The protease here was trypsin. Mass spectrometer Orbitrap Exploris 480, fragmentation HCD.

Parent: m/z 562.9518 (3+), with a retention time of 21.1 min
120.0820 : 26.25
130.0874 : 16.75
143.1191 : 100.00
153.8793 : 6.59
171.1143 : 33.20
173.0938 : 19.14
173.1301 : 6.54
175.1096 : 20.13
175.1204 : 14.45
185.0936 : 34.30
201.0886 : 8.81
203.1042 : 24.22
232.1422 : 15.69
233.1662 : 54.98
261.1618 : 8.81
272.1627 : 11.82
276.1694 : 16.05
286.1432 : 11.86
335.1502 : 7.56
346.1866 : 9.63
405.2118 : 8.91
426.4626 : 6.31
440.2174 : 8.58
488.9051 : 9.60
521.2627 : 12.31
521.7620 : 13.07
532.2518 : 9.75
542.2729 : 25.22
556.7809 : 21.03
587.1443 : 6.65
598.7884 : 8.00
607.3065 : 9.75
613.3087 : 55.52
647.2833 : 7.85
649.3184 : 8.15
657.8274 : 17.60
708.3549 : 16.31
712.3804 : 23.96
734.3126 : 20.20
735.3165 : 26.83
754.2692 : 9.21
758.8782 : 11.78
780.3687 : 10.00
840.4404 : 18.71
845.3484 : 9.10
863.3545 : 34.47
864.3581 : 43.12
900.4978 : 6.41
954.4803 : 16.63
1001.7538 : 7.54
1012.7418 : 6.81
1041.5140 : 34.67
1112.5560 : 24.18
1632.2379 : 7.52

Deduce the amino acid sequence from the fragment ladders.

Precursor at m/z 562.9518 and 3+, hence neutral mass 1685.834 Da.

y series, reading in from the C-terminus, initial value water plus a proton (19.018):
y1 175.1204: +156.1026 = R
y2 276.1694: +101.0490 = T
y3 405.2118: +129.0424 = E
y4 542.2729: +137.0611 = H
y5 613.3087: +71.0358 = A
y6 712.3804: +99.0717 = V
y7 840.4404: +128.0600 = Q
y8 954.4803: +114.0399 = N
y9 1041.5140: +87.0337 = S
y10 1112.5560: +71.0420 = A
The whole peptide (MH+) lies 574.28 above the last y ion, matching residues left unassigned

b fragments, read from the N-terminus, starting with one proton (1.007):
b2 171.1143: +170.1070 = perhaps A + V, or G + L/I (order unknown)
b3 272.1627: +101.0484 = T

Between the cleavages of b 272.1627 and y 1112.5560, by the precursor mass: 303.13 = perhaps M(+15.99) + R (order unknown)

Result: [170.1070]T[303.13]ASNQVAHETR, incomplete where a mass is shown.

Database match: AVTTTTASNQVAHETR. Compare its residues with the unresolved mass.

- AV: calculated 170.106, observed 170.1070
- TTT: calculated 303.143, observed 303.13
Its calculated mass is 1685.833 Da, and the precursor gives 1685.834.

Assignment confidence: very strong, 99%
Annotation: 143.1191 [a2], 171.1143 [b2], 173.0938 [internal TA], 175.1096 [internal TT-28], 175.1204 [y1], 185.0936 [internal TT-18], 203.1042 [internal TT], 272.1627 [b3], 276.1694 [y2], 405.2118 [y3], 521.2627 [y9^2], 521.7620 [y9^2 13C], 542.2729 [y4], 556.7809 [y10^2], 598.7884 [y11-17^2], 607.3065 [y11^2], 613.3087 [y5], 649.3184 [y12-17^2], 657.8274 [y12^2], 708.3549 [y13^2], 712.3804 [y6], 758.8782 [y14^2], 840.4404 [y7], 954.4803 [y8], 1041.5140 [y9], 1112.5560 [y10]